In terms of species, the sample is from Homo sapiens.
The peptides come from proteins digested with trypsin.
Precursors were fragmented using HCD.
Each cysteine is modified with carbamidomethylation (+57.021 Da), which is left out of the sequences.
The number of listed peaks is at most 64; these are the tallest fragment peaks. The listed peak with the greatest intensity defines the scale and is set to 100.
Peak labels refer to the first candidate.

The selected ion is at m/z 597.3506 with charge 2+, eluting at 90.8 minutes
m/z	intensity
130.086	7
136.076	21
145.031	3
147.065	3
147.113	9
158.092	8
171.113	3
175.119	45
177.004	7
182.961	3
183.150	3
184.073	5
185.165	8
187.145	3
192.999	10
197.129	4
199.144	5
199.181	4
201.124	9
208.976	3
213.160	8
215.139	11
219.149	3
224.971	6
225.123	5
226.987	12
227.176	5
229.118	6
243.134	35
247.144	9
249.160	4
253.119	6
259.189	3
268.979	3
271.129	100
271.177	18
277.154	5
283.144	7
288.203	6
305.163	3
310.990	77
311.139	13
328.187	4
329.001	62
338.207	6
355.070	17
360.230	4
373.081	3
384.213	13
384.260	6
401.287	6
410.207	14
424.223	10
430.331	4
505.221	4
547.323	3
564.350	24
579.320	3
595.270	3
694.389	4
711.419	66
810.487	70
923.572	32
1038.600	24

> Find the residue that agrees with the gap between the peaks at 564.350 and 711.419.
A difference of 147.069 is observed; it matches phenylalanine (F), residue mass 147.068.

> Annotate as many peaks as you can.
136.08 -> Y immonium; 158.09 -> y1-NH3; 175.12 -> y1; 185.17 -> int. IV-CO; 199.18 -> int. LL-CO; 201.12 -> int. DI-CO; 213.16 -> int. IV; 219.15 -> int. VF-CO; 227.18 -> int. LL; 229.12 -> int. DI; 243.13 -> a2; 247.14 -> int. VF; 249.16 -> int. YL-CO; 253.12 -> b2-H2O; 271.13 -> b2; 271.18 -> y2-NH3; 277.15 -> int. YL; 283.14 -> int. FY-CO; 288.20 -> y2; 311.14 -> int. FY; 328.19 -> int. DIV; 360.23 -> int. IVF; 384.21 -> b3; 384.26 -> y3-NH3; 401.29 -> y3; 410.21 -> int. VFY; 424.22 -> int. FYL; 547.32 -> y4-NH3; 564.35 -> y4; 694.39 -> y5-NH3; 711.42 -> y5; 810.49 -> y6; 923.57 -> y7; 1038.60 -> y8

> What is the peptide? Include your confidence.
[Acetyl]-LDIVFYLLR
Assignment confidence: very high, 99%